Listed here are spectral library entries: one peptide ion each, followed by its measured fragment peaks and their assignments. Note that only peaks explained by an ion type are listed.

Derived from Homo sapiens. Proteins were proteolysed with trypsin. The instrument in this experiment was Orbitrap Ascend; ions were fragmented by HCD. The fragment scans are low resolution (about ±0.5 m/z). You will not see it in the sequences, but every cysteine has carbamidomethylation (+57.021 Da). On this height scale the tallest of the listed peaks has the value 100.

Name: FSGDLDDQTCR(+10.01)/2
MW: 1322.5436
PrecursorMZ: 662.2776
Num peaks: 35
167.06 3 y1-H2O+
185.18 12 y1+
207.08 38 a2+
217.07 9 b2-H2O+
235.01 20 b2+
274.11 10 b3-H2O+
327.15 5 y2-H2O+
345.15 15 y2+
389.09 3 b4-H2O+
407.15 16 b4+
428.18 4 y3-H2O+
446.20 19 y3+
459.19 3 y7++
492.28 5 a5+
556.26 4 y4-H2O+
557.27 7 y4-NH3+
574.32 50 y4+
588.77 3 y10++
635.32 4 b6+
653.36 12 prec-H2O++
671.35 4 y5-H2O+
689.34 58 y5+
690.29 4 y5+ 13C
786.30 5 y6-H2O+
804.35 99 y6+
899.50 3 y7-H2O+
917.45 61 y7+
918.37 3 y7+ 13C
1032.46 22 y8+
1071.47 5 y9-H2O+
1089.43 100 y9+
1090.48 4 y9+ 13C
1158.45 8 y10-H2O+
1176.46 52 y10+
1177.34 4 y10+ 13C
ID confidence: near certain, 99%

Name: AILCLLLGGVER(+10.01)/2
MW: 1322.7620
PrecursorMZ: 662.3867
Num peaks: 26
157.13 41 a2+
185.10 32 y1+ or b2+
296.17 11 y2-H2O+
298.20 12 b3+
314.12 5 y2+
413.28 4 y3+
430.22 4 a4+
458.19 20 b4+
470.24 20 y4+
527.27 100 y5+
528.26 6 y5+ 13C
543.26 10 a5+
571.35 16 b5+
622.36 8 y6-H2O+
640.40 90 y6+
641.36 4 y6+ 13C
684.48 12 b6+
753.54 80 y7+
754.65 4 y7+ 13C
848.60 6 y8-H2O+
866.58 86 y8+
867.57 6 y8+ 13C
1026.60 80 y9+
1027.48 6 y9+ 13C
1139.69 52 y10+
1140.51 4 y10+ 13C
ID confidence: near certain, 99%